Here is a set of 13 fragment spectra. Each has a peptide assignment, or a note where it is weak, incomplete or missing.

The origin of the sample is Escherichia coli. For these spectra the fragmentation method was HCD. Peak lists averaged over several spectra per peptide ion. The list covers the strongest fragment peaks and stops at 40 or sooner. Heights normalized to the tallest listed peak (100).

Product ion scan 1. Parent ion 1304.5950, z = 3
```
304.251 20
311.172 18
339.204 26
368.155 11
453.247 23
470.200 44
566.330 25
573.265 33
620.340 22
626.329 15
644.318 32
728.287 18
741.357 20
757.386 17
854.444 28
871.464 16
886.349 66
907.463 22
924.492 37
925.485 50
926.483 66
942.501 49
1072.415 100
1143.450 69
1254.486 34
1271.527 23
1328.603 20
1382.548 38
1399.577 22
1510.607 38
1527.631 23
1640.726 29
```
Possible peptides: {"GTFPQLNLAPVN(deam)FDALFM(ox)N(deam)YLQQQAGEGTEEHQDA": 0.90}
Modifications: deamidation on N12, oxidation on M18 and deamidation on N19 | Backbone bonds with an ion: 11 of 34 | Residues the ladder does not order: G1-L8, P10-Y20, G26-E27, G28-T29, H32-A35
Identified fragments: PQL internal (339.204), PQLN internal (453.247), y4 (470.200), PQLNL internal (566.330), b6-H2O (626.329), y6 (728.287), b7-NH3 (741.357), b8-NH3 (854.444), b8 (871.464), y8 (886.349), b9-H2O (924.492), b9-NH3 (925.485), b9 (942.501), y10 (1072.415), y11 (1143.450), y12-NH3 (1254.486), y12 (1271.527), y13-NH3 (1382.548), y13 (1399.577), y14-NH3 (1510.607), y14 (1527.631), y15 (1640.726)

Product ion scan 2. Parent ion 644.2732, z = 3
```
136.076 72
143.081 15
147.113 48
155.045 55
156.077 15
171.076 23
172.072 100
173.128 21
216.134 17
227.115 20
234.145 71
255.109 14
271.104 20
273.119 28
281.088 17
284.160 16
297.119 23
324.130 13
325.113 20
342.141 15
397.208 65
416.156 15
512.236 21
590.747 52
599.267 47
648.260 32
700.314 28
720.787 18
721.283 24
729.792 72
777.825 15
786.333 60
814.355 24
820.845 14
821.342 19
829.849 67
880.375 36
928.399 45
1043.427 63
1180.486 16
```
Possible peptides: {"GNTSLYDHN(deam)NNTSDYSK": 0.90, "GNTSLYDHNN(deam)NTSDYSK": 0.10}
Too few site-determining ions to place the modification firmly.
Modifications: deamidation on N9 | Backbone bonds with an ion: 15 of 16 | Residues the ladder does not order: G1-N2
Identified fragments (first sequence): imm Y (136.076), y1 (147.113), b2-NH3 (155.045), b2 (172.072), y2-H2O (216.134), y2 (234.145), b3-H2O (255.109), b3 (273.119), b4-H2O (342.141), y3 (397.208), YDH internal (416.156), y4 (512.236), y10(2+) (590.747), y5 (599.267), y11(2+) (648.260), y6 (700.314), y12-H2O(2+) (720.787), y12-NH3(2+) (721.283), y12(2+) (729.792), y13-NH3(2+) (777.825), y13(2+) (786.333), y7 (814.355), y14-H2O(2+) (820.845), y14-NH3(2+) (821.342), y14(2+) (829.849), y15(2+) (880.375), y8 (928.399), y9 (1043.427), y10 (1180.486)

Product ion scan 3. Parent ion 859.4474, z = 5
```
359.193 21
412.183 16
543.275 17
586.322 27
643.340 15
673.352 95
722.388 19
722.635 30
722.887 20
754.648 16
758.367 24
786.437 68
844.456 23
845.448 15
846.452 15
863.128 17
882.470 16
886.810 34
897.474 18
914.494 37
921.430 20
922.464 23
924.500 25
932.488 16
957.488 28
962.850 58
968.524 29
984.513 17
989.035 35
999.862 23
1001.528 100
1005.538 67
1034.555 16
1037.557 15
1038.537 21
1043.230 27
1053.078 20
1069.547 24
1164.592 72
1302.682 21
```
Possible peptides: {"HFTLKSDVLFN(deam)FN(deam)KATLKPEGQAALDQLYSQLSNLDPK": 0.60, "something unlisted": 0.40}
Identified fragments: y3 (359.193), PEGQ internal (412.183), y5 (586.322), b11-H2O(2+) (643.340), y6 (673.352), y7 (786.437), y8-NH3 (897.474), y8 (914.494), y9 (1001.528), y10 (1164.592)

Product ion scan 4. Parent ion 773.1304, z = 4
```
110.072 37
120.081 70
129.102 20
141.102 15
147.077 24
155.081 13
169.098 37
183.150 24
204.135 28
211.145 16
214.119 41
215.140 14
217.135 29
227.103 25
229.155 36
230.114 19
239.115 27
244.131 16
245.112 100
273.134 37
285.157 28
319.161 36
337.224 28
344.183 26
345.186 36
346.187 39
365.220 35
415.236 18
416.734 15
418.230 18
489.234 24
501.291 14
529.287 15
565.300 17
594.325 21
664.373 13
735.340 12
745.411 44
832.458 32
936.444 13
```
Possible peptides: {"HTAIDGGTFQNEITDRN(deam)VMGVPAVFVN(deam)GK": 0.60, "HTAIDGGTFQN(deam)EITDRNVMGVPAVFVN(deam)GK": 0.30}
Too few site-determining ions to place the modification firmly.
Identified fragments (first sequence): imm H (110.072), imm F (120.081), y1-H2O (129.102), y2 (204.135), b2 (239.115), y3 (319.161), EIT internal (344.183), PAVF internal (415.236), y8(2+) (416.734), y4 (418.230), y5 (565.300), y6 (664.373), b8-H2O (735.340), y8 (832.458), b17(2+) (936.444)

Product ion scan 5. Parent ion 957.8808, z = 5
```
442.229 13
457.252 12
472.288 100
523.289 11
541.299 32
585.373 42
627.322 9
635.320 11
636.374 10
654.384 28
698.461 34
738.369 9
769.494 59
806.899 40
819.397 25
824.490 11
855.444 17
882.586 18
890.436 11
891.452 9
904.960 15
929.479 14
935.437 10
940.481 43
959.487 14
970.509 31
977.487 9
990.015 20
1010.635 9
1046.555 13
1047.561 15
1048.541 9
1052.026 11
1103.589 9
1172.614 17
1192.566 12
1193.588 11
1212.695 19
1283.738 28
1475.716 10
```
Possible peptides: {"GLGHAVLC(cam)AHPVVGDEPVAVILPDVILDEYESDLSQDNLAEM(ox)IR": 0.60, "something unlisted": 0.40}
Identified fragments: b19(3+) (627.322), y5 (635.320), b16(2+) (806.899), b18(2+) (904.960), b19(2+) (940.481), b20(2+) (990.015), b21(2+) (1046.555), y10 (1192.566), y10 isotope (1193.588)

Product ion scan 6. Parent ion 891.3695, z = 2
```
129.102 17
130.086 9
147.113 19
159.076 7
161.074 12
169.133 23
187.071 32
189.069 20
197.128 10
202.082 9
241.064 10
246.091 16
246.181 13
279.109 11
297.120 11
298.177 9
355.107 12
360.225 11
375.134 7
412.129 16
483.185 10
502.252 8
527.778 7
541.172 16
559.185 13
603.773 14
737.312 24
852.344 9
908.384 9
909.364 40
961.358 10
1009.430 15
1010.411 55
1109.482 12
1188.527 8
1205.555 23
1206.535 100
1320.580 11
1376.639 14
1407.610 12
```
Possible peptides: {"GMGESNPVTGN(deam)TC(cam)DN(deam)VK": 0.99}
Modifications: deamidation on N11, carbamidomethylation on C13 and deamidation on N15 | Backbone bonds with an ion: 12 of 16 | Residues the ladder does not order: G1-M2, T12-N15
Identified fragments: y1-H2O (129.102), y1-NH3 (130.086), y1 (147.113), TG internal (159.076), a2 (161.074), PV-CO internal (169.133), GE internal (187.071), b2 (189.069), PV internal (197.128), SN internal (202.082), b3 (246.091), y2 (246.181), PVT internal (298.177), b4 (375.134), b6-NH3 (559.185), y11(2+) (603.773), y6 (737.312), y7 (852.344), y8 (909.364), y9 (1010.411), y10 (1109.482), y11-H2O (1188.527), y11 (1206.535), y12 (1320.580), y13 (1407.610)

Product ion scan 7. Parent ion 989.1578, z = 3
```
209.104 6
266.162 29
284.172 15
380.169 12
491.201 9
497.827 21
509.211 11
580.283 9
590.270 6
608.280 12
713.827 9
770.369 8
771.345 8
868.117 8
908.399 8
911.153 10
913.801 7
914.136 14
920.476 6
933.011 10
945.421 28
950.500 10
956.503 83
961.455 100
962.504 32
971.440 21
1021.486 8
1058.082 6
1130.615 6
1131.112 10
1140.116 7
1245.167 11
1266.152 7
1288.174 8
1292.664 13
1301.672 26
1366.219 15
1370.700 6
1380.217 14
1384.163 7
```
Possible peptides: {"HGGQEVYHIHMHLLGGRPLGPMLAH(ph)K": 0.90}
Modifications: phosphorylation on H25 | Backbone bonds with an ion: 10 of 25 | Residues the ladder does not order: H1-Q4, H10-H12, L14-L23, H25-K26
Identified fragments: b4 (380.169), b5-H2O (491.201), b5 (509.211), a6 (580.283), b6-H2O (590.270), b6 (608.280), b12(2+) (713.827), b13(2+) (770.369), b7 (771.345), b8 (908.399), parent-H3PO4(3+) (956.503), b9 (1021.486), b23(2+) (1266.152), b24-H2O(2+) (1292.664), b24(2+) (1301.672)

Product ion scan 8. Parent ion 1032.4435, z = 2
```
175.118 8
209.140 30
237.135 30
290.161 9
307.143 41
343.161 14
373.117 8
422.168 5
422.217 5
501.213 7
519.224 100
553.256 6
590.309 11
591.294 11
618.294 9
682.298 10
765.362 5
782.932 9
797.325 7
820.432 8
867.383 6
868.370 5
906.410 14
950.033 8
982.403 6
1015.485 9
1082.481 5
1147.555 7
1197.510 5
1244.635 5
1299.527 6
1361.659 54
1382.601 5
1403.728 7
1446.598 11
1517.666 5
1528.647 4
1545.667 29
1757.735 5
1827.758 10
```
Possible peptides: {"HVANMENAN(deam)STEFVPDC(cam)K": 0.65, "HVANMEN(deam)ANSTEFVPDC(cam)K": 0.30}
Too few site-determining ions to place the modification firmly.
Identified fragments (first sequence): a2 (209.140), b2 (237.135), b3-H2O (290.161), y2 (307.143), PDC(cam) internal (373.117), y3 (422.168), b4 (422.217), y4-H2O (501.213), y4 (519.224), b5 (553.256), y5 (618.294), b6 (682.298), y6 (765.362), b8 (867.383), b9 (982.403), y9 (1082.481), y10 (1197.510), b12 (1299.527), y12 (1382.601), b13 (1446.598), a14 (1517.666), b14-NH3 (1528.647), b14 (1545.667), b16 (1757.735), y16 (1827.758)

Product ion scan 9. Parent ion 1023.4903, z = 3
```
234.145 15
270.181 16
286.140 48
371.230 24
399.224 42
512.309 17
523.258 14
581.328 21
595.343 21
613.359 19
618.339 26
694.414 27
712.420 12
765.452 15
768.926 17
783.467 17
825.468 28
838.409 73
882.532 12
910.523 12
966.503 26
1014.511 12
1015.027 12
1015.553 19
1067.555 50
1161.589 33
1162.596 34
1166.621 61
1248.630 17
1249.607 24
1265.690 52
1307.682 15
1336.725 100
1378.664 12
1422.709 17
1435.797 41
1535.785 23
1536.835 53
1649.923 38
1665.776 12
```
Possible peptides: {"GVIVAMTLEEAEAAVHDM(ox)LAGNAFGDAGHR": 0.40, "GVIVAM(ox)TLEEAEAAVHDMLAGNAFGDAGHR": 0.20, "something unlisted": 0.40}
Too few site-determining ions to place the modification firmly.
Identified fragments (first sequence): b3 (270.181), b25-H2O(2+) (1248.630), y24(2+) (1249.607), y16-H2O (1665.776)

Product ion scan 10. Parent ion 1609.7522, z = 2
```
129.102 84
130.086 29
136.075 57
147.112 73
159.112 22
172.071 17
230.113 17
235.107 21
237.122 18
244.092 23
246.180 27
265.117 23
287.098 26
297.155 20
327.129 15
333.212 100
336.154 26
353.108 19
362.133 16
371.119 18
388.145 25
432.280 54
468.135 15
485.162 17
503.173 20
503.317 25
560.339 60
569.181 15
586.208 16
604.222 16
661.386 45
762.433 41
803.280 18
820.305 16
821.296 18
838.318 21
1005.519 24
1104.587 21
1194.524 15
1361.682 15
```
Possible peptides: {"GNDTDTYALKDTN(deam)GNLYAADVNETTGAVSVK": 0.80, "GNDTDTYALKDTNGN(deam)LYAADVNETTGAVSVK": 0.15}
Too few site-determining ions to place the modification firmly.
Identified fragments (first sequence): y1-H2O (129.102), y1-NH3 (130.086), imm Y (136.075), y1 (147.112), b2 (172.071), TGA internal (230.113), YA internal (235.107), TY-CO internal (237.122), NE internal (244.092), y2 (246.180), TY internal (265.117), b3 (287.098), y3 (333.212), TYA internal (336.154), b4-NH3 (371.119), b4 (388.145), y4 (432.280), b5-H2O (485.162), b5 (503.173), y5 (503.317), y6 (560.339), b6-H2O (586.208), b6 (604.222), y7 (661.386), y8 (762.433), b8-H2O (820.305), b8-NH3 (821.296), b8 (838.318), y10 (1005.519), y11 (1104.587), b11 (1194.524), y14 (1361.682)

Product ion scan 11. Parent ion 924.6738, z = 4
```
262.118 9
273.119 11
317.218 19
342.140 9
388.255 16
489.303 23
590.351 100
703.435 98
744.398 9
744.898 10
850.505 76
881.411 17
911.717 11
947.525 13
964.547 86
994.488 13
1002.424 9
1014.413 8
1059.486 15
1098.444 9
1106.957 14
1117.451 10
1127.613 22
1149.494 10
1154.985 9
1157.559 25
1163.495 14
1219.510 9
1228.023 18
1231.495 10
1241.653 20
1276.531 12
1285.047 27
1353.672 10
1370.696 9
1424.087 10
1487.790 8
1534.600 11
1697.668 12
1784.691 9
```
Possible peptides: {"GNTSLYDHNDNTSDYSKN(deam)GAGIENYNFITTAGLK": 0.99}
Modifications: deamidation on N18 | Backbone bonds with an ion: 19 of 33 | Residues the ladder does not order: G1-T3, S4-N9, T12-D14, K17-N18, G19-G21, G32-K34
Identified fragments: NF internal (262.118), b3 (273.119), y3 (317.218), b4-H2O (342.140), y4 (388.255), y5 (489.303), y6 (590.351), y7 (703.435), y8 (850.505), y9-NH3 (947.525), y9 (964.547), b9 (1002.424), b18(2+) (1014.413), b21-NH3(2+) (1098.444), b21(2+) (1106.957), b10 (1117.451), y10 (1127.613), b22-NH3(2+) (1154.985), b22(2+) (1163.495), b23-NH3(2+) (1219.510), b23(2+) (1228.023), b11 (1231.495), y11 (1241.653), b24-NH3(2+) (1276.531), b24(2+) (1285.047), y12-NH3 (1353.672), y12 (1370.696), b14 (1534.600), b15 (1697.668), b16 (1784.691)

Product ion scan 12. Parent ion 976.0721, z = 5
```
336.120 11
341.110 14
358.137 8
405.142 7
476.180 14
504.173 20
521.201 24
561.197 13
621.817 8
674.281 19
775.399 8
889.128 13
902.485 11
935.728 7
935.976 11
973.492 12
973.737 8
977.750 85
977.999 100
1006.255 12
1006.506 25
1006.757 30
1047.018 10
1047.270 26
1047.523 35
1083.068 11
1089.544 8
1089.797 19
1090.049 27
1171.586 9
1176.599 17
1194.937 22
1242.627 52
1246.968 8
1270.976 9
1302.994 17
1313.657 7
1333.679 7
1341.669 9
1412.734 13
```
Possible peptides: {"GYDNAGLYDPAGVGGTHVMYVLHHADKPN(deam)LYHGLPENPEISETVK": 0.50, "GYDN(deam)AGLYDPAGVGGTHVMYVLHHADKPNLYHGLPENPEISETVK": 0.05, "something unlisted": 0.45}
Too few site-determining ions to place the modification firmly.
Identified fragments (first sequence): b3 (336.120), DNAG internal (358.137), b5-NH3 (504.173), b5 (521.201), b6-NH3 (561.197), y11(2+) (621.817), b7-NH3 (674.281), y14(2+) (775.399), y8 (902.485), y21(2+) (1176.599), y11 (1242.627), y35(3+) (1270.976), y23(2+) (1313.657), y37(3+) (1341.669), y13 (1412.734)

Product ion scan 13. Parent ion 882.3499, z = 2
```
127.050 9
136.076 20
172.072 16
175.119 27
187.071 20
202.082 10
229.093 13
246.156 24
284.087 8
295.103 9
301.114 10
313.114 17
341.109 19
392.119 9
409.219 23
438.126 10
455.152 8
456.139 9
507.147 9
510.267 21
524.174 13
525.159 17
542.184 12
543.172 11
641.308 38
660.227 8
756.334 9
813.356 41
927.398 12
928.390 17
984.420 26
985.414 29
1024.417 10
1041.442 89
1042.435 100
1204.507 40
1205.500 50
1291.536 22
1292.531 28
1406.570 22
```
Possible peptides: {"GNGEDSYGGNGDMTYAR": 0.99}
Modifications: none | Backbone bonds with an ion: 15 of 16 | Residues the ladder does not order: G1-N2
Identified fragments: imm Y (136.076), b2 (172.072), y1 (175.119), GE internal (187.071), b3 (229.093), y2 (246.156), NGE internal (301.114), b4-NH3 (341.109), y3 (409.219), b5-H2O (455.152), b5-NH3 (456.139), y4 (510.267), b6-H2O (542.184), b6-NH3 (543.172), y5 (641.308), y6 (756.334), y7 (813.356), y8 (927.398), y9 (984.420), y9 isotope (985.414), y10-NH3 (1024.417), y10 (1041.442), y10 isotope (1042.435), y11 (1204.507), y11 isotope (1205.500), y12 (1291.536), y12 isotope (1292.531), y13 (1406.570)